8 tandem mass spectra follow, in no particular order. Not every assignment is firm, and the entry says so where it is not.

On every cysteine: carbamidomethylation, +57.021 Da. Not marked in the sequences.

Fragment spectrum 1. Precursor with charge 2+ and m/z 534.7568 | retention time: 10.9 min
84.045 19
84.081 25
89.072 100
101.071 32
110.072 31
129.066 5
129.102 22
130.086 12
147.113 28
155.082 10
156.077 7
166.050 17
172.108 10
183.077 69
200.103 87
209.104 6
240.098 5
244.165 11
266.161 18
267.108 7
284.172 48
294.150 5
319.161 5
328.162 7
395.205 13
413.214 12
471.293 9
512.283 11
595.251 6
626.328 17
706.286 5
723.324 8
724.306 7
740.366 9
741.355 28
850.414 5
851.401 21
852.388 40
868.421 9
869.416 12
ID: AQQN[Deamidated]NVEHK
Confidence in the match: 95%
Next best: -
Formula: C43H69N15O17
Precursor mass error: -0.5 ppm
Matched intensity: 71%
Backbone bonds with an ion: 7 of 8
Neutral mass: 1067.499 Da
Ions assigned: E-H2O immonium = 84.045; K-NH3 immonium = 84.081; Q immonium = 101.071; H immonium = 110.072; y1-H2O = 129.102; y1-NH3 = 130.086; y1 = 147.113; a2 = 172.108; b2-NH3 = 183.077; b2 = 200.103; y2-H2O = 266.161; int. EH = 267.108; y2 = 284.172; b3 = 328.162; y3-H2O = 395.205; y3 = 413.214; y4 = 512.283; y5 = 626.328; y6 = 741.355; y7-H2O = 851.401; y7-NH3 = 852.388; y7 = 869.416

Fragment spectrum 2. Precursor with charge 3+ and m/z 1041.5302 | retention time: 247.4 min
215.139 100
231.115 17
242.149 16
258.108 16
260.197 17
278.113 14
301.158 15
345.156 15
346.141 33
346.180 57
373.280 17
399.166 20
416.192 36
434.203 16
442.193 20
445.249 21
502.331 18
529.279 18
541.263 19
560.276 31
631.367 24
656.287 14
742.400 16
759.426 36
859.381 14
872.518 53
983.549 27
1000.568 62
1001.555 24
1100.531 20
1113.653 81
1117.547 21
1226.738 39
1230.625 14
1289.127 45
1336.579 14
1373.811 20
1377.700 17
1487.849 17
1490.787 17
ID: TLMVDPSQEVQENYNFLLQLQEELLK at M+1
Confidence in the match: 75%
Next best: TLMVDPSQEVQEN[Deamidated]YNFLLQLQEELLK (5%); TLMVDPSQEVQ[Deamidated]ENYNFLLQLQEELLK (5%)
Neutral mass: 3121.569 Da (M+1 peak)
Ions assigned under the best match: b2 = 215.139; int. MV = 231.115; int. LQ = 242.149; int. QE = 258.108; y2 = 260.197; int. NY = 278.113; int. MVD = 346.141; b3 = 346.180; y3 = 373.280; int. PSQE = 442.193; b4 = 445.249; int. PSQEV = 541.263; b5 = 560.276; y5 = 631.367; y6-NH3 = 742.400; y6 = 759.426; y7 = 872.518; y8-NH3 = 983.549; y8 = 1000.568; b10 = 1100.531; y9 = 1113.653; y10 = 1226.738; y11 = 1373.811; y12 = 1487.849

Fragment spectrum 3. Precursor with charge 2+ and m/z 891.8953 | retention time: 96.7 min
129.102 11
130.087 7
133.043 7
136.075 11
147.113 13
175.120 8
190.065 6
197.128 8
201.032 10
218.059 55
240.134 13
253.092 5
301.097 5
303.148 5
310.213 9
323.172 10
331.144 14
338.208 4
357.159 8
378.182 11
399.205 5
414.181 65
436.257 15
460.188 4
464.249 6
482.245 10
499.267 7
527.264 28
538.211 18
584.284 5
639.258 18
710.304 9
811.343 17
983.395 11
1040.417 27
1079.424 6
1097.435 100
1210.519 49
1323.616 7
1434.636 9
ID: [Acetyl]-GCITVIGGGDTATCCAK
Confidence in the match: 99%
Next best: -
Formula: C70H119N21O27S3
Precursor mass error: +0.8 ppm
Matched intensity: 46%
Backbone bonds with an ion: 9 of 16
Neutral mass: 1781.776 Da
Ions assigned: y1-H2O = 129.102; y1-NH3 = 130.087; C(cam) immonium = 133.043; y1 = 147.113; y3 = 378.182; y4 = 538.211; y5 = 639.258; y7 = 811.343; y9 = 983.395; y10 = 1040.417; y11-H2O = 1079.424; y11 = 1097.435; y12 = 1210.519

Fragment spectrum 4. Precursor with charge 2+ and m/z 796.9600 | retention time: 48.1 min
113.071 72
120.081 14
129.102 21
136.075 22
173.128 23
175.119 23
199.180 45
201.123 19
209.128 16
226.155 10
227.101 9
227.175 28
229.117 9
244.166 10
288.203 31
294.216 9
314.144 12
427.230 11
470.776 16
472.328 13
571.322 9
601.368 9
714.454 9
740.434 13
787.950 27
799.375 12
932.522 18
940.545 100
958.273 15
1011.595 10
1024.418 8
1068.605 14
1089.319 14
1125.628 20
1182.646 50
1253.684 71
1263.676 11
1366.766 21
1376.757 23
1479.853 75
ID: [Acetyl]-ALIAGGGAPEIELALR
Confidence in the match: 90%
Next best: -
Formula: C71H121N19O22
Precursor mass error: +7.6 ppm
Matched intensity: 63%
Backbone bonds with an ion: 12 of 15
Neutral mass: 1591.905 Da
Ions assigned: y1 = 175.119; int. LI-CO = 199.180; b2-H2O = 209.128; int. PE = 227.101; int. LI = 227.175; y2 = 288.203; y8++ = 470.776; y4 = 472.328; y5 = 601.368; y6 = 714.454; y15++ = 740.434; precursor-H2O++ = 787.950; y8 = 940.545; y10 = 1068.605; y11 = 1125.628; y12 = 1182.646; y13 = 1253.684; y14 = 1366.766; y15 = 1479.853

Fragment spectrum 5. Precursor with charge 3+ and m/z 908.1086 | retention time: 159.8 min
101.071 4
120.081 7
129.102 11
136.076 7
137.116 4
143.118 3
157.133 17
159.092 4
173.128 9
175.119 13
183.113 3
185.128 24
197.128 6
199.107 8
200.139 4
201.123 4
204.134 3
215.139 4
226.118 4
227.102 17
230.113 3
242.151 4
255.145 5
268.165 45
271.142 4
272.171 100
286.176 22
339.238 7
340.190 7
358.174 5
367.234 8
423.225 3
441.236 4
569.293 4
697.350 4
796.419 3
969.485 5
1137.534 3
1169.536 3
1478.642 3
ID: ALTVPELTQQVFDAKNM[Oxidation]MAACDPR
Confidence in the match: 30%
Next best: ALTVPELTQQVFDAKNMM[Oxidation]AACDPR (30%)
The peaks do not settle the modification site.
Neutral mass: 2721.304 Da
Ions assigned under the best match: Q immonium = 101.071; F immonium = 120.081; a2 = 157.133; int. TV-CO = 173.128; y1 = 175.119; int. TV-H2O = 183.113; b2 = 185.128; int. VP = 197.128; int. PE-CO = 199.107; int. AK = 200.139; int. TV = 201.123; int. LT = 215.139; int. PE = 227.102; int. TQ = 230.113; y2-NH3 = 255.145; b3-H2O = 268.165; y2 = 272.171; b3 = 286.176; int. TQQ = 358.174; b4-H2O = 367.234; int. PELT = 441.236; int. PELTQ = 569.293; int. PELTQQ = 697.350; y20-CH4SO++ = 1137.534; y20++ = 1169.536; y13-CH4SO = 1478.642

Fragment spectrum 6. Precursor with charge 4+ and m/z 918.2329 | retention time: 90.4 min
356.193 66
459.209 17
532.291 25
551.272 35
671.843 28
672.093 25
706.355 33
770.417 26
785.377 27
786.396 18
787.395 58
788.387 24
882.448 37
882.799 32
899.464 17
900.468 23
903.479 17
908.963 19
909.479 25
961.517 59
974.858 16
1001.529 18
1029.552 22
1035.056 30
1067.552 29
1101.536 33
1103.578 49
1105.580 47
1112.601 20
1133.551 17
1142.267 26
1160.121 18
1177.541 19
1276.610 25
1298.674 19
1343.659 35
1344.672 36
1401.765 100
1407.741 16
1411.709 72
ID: NLQLDYVDLYLIHFPVSVKPGEEVIPKDENGK at M+1
Confidence in the match: 90%
Next best: -
Formula: C169H262N40O51
Matched intensity: 36%
Backbone bonds with an ion: 10 of 31
Neutral mass: 3668.902 Da (M+1 peak)
Ions assigned: b3 = 356.193; y13++ = 706.355; y7 = 787.395; y8 = 900.468; y18++ = 961.517; y26+++ = 974.858; y19++ = 1035.056; y28+++ = 1067.552; y20++ = 1103.578; y21++ = 1160.121; y13 = 1411.709

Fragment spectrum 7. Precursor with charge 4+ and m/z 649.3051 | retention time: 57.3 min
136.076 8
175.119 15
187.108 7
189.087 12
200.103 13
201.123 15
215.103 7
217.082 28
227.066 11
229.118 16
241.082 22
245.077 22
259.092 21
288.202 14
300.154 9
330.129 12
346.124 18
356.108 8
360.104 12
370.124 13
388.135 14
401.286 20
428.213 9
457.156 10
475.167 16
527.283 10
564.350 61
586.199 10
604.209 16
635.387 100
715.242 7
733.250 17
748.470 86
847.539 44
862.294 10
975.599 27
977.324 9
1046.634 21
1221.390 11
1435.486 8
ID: SEEEEEEDEDVDLAQVLAYLLR
Confidence in the match: 99%
Next best: -
Formula: C110H172N26O46
Precursor mass error: -0.2 ppm
Matched intensity: 98%
Backbone bonds with an ion: 18 of 21
Neutral mass: 2593.191 Da
Ions assigned: Y immonium = 136.076; y1 = 175.119; int. DV-CO = 187.108; a2 = 189.087; int. AQ = 200.103; int. DL-CO = 201.123; int. DV = 215.103; b2 = 217.082; int. ED-H2O = 227.066; int. DL = 229.118; int. EE-H2O = 241.082; int. ED = 245.077; int. EE = 259.092; y2 = 288.202; int. DLA = 300.154; int. DVD = 330.129; b3 = 346.124; int. DED = 360.104; int. EEE-H2O = 370.124; int. EEE = 388.135; y3 = 401.286; int. DLAQ = 428.213; b4-H2O = 457.156; b4 = 475.167; y4 = 564.350; b5-H2O = 586.199; b5 = 604.209; y5 = 635.387; b6-H2O = 715.242; b6 = 733.250; y6 = 748.470; y7 = 847.539; b7 = 862.294; y8 = 975.599; b8 = 977.324; y9 = 1046.634; b10 = 1221.390; b12 = 1435.486

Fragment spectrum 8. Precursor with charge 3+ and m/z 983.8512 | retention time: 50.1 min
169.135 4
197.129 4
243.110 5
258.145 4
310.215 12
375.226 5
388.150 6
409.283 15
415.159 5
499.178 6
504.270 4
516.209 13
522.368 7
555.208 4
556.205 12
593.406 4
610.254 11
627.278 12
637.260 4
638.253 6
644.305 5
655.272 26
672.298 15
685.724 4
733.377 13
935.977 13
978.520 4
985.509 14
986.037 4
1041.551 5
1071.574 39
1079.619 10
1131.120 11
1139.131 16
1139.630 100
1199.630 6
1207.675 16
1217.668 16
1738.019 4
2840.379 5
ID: ASDNQGVPVLVLAN[Deamidated]KQDQPGALSAAEVEK
Confidence in the match: 55%
Next best: ASDNQGVPVLVLANKQ[Deamidated]DQPGALSAAEVEK (30%)
The peaks do not settle the modification site.
Neutral mass: 2948.532 Da
Ions assigned under the best match: int. VP-CO = 169.135; int. VP = 197.129; int. NQ = 243.110; y2-H2O = 258.145; int. PVL = 310.215; y3 = 375.226; b4 = 388.150; int. VPVL = 409.283; int. DNQG = 415.159; b5-NH3 = 499.178; y4 = 504.270; b5 = 516.209; int. PVLVL = 522.368; b6-NH3 = 556.205; int. PVLVLA = 593.406; a7 = 644.305; b7-NH3 = 655.272; b7 = 672.298; y7 = 733.377; y11 = 1071.574; y22-NH3++ = 1131.120; y22++ = 1139.630; y12 = 1199.630; y24++ = 1217.668

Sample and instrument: The sample was taken from Homo sapiens. Proteins were cut into peptides with trypsin. Peptides were fragmented with HCD.